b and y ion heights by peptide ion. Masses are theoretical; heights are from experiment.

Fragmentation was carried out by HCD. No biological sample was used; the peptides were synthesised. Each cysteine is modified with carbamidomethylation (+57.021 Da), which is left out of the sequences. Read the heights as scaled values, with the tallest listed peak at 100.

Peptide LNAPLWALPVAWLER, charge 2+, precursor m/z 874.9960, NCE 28
- 175.119 | 6 (y1)
- 228.134 | 25 (b2)
- 299.171 | 14 (b3)
- 396.224 | 4 (b4)
- 417.246 | 4 (y3)
- 695.388 | 4 (b6)
- 766.425 | 5 (b7)
- 870.483 | 100 (y7)
- 983.567 | 34 (y8)
- 1054.604 | 50 (y9)
- 1240.684 | 36 (y10)
- 1353.768 | 7 (y11)
- 1450.821 | 16 (y12)

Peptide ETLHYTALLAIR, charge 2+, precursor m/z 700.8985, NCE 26
- 175.119 | 9 (y1)
- 231.098 | 5 (b2)
- 288.203 | 5 (y2)
- 344.182 | 1 (b3)
- 359.240 | 9 (y3)
- 472.324 | 9 (y4)
- 481.241 | 37 (b4)
- 529.311 | 94 (y9(2+))
- 585.408 | 8 (y5)
- 585.853 | 33 (y10(2+))
- 636.377 | 14 (y11(2+))
- 644.304 | 24 (b5)
- 656.445 | 21 (y6)
- 745.352 | 7 (b6)
- 757.493 | 74 (y7)
- 816.389 | 5 (b7)
- 920.556 | 100 (y8)
- 929.473 | 5 (b8)
- 1042.557 | 4 (b9)
- 1057.615 | 26 (y9)
- 1113.594 | 5 (b10)
- 1170.699 | 5 (y10)
- 1226.678 | 3 (b11)

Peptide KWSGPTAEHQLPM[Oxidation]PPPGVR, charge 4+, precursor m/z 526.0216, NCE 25
- 158.094 | 1 (b2(2+))
- 175.119 | 1 (y1)
- 214.634 | 1 (y4(2+))
- 263.161 | 4 (y5(2+))
- 311.687 | 29 (y6(2+))
- 315.182 | 1 (b2)
- 329.171 | 1 (b6(2+))
- 331.209 | 1 (y3)
- 374.849 | 1 (b10(3+))
- 412.544 | 3 (b11(3+))
- 428.262 | 16 (y4)
- 433.731 | 4 (y8(2+))
- 444.895 | 10 (b12(3+))
- 459.235 | 1 (b4)
- 493.906 | 11 (b13(3+))
- 497.741 | 1 (b9(2+))
- 525.314 | 26 (y5)
- 548.284 | 1 (y15(3+))
- 561.770 | 12 (b10(2+))
- 596.302 | 1 (y17(3+))
- 618.312 | 100 (b11(2+))
- 622.367 | 64 (y6)
- 622.832 | 1 (y11(2+))
- 657.336 | 1 (b6)
- 658.328 | 1 (y18(3+))
- 666.838 | 4 (b12(2+))
- 722.872 | 1 (y13(2+))
- 740.356 | 32 (b13(2+))
- 769.403 | 1 (y7)
- 850.433 | 1 (y16(2+))
- 857.415 | 1 (b8)
- 866.455 | 1 (y8)
- 893.949 | 1 (y17(2+))
- 994.474 | 1 (b9)
- 1235.617 | 1 (b11)

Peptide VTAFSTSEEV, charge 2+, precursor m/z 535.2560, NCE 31
- 118.086 | 100 (y1)
- 201.123 | 49 (b2)
- 247.129 | 12 (y2)
- 272.160 | 25 (b3)
- 376.171 | 6 (y3)
- 419.229 | 28 (b4)
- 463.203 | 1 (y4)
- 798.352 | 2 (y7)
- 823.383 | 4 (b8)

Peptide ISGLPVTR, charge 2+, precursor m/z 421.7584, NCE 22
- 175.119 | 1 (y1)
- 201.123 | 28 (b2)
- 236.648 | 6 (y4(2+))
- 258.145 | 24 (b3)
- 276.167 | 1 (y2)
- 293.190 | 1 (y5(2+))
- 321.700 | 1 (y6(2+))
- 365.216 | 1 (y7(2+))
- 371.229 | 14 (b4)
- 375.235 | 1 (y3)
- 468.282 | 1 (b5)
- 472.288 | 100 (y4)
- 567.350 | 1 (b6)
- 585.372 | 3 (y5)
- 642.393 | 55 (y6)
- 668.398 | 1 (b7)
- 729.425 | 53 (y7)

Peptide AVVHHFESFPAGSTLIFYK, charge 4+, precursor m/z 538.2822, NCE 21
- 147.113 | 9 (y1)
- 171.113 | 15 (b2)
- 285.668 | 9 (y4(2+))
- 310.176 | 13 (y2)
- 342.210 | 13 (y5(2+))
- 392.734 | 14 (y6(2+))
- 408.205 | 6 (b11(3+))
- 427.212 | 7 (b12(3+))
- 456.223 | 11 (b13(3+))
- 457.245 | 30 (y3)
- 527.759 | 63 (b9(2+))
- 565.295 | 8 (b16(3+))
- 570.329 | 100 (y4)
- 576.285 | 19 (b10(2+))
- 611.804 | 23 (b11(2+))
- 640.315 | 31 (b12(2+))
- 683.413 | 35 (y5)
- 683.831 | 12 (b13(2+))
- 734.354 | 12 (b14(2+))
- 784.460 | 22 (y6)
- 790.896 | 10 (b15(2+))
- 928.514 | 10 (y8)

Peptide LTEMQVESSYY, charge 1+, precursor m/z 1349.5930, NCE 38
- 182.081 | 6 (y1)
- 215.139 | 50 (b2)
- 344.182 | 100 (b3)
- 345.145 | 10 (y2)
- 475.222 | 31 (b4)
- 603.281 | 20 (b5)
- 702.349 | 7 (b6)

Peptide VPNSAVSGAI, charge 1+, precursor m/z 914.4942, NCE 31
- 132.102 | 1 (y1)
- 197.128 | 9 (b2)
- 203.139 | 2 (y2)
- 260.160 | 1 (y3)
- 311.171 | 10 (b3)
- 347.193 | 3 (y4)
- 398.203 | 15 (b4)
- 446.261 | 3 (y5)
- 469.241 | 100 (b5)
- 517.298 | 1 (y6)
- 568.309 | 34 (b6)
- 604.330 | 1 (y7)
- 655.341 | 8 (b7)
- 712.362 | 7 (b8)
- 718.373 | 1 (y8)
- 783.400 | 11 (b9)
- 815.426 | 12 (y9)

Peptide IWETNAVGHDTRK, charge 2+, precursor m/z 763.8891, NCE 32
- 147.113 | 12 (y1)
- 300.171 | 66 (b2)
- 404.262 | 77 (y3)
- 429.213 | 20 (b3)
- 519.289 | 22 (y4)
- 530.261 | 9 (b4)
- 549.786 | 31 (y10(2+))
- 614.307 | 35 (y11(2+))
- 656.347 | 18 (y5)
- 690.836 | 15 (b12(2+))
- 707.347 | 63 (y12(2+))
- 713.369 | 100 (y6)
- 715.341 | 17 (b6)
- 812.437 | 58 (y7)
- 883.474 | 42 (y8)
- 997.517 | 52 (y9)
- 1098.565 | 78 (y10)
- 1123.517 | 14 (b10)
- 1227.608 | 96 (y11)

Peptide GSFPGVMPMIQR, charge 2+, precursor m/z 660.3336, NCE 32
- 145.061 | 1 (b2)
- 175.119 | 5 (y1)
- 292.129 | 1 (b3)
- 303.178 | 4 (y2)
- 388.201 | 3 (y6(2+))
- 389.182 | 1 (b4)
- 416.262 | 2 (y3)
- 446.203 | 1 (b5)
- 514.773 | 53 (y9(2+))
- 545.272 | 2 (b6)
- 547.302 | 3 (y4)
- 588.307 | 6 (y10(2+))
- 644.355 | 100 (y5)
- 676.312 | 1 (b7)
- 775.395 | 57 (y6)
- 874.464 | 15 (y7)
- 931.485 | 41 (y8)
- 1028.538 | 60 (y9)
- 1175.606 | 1 (y10)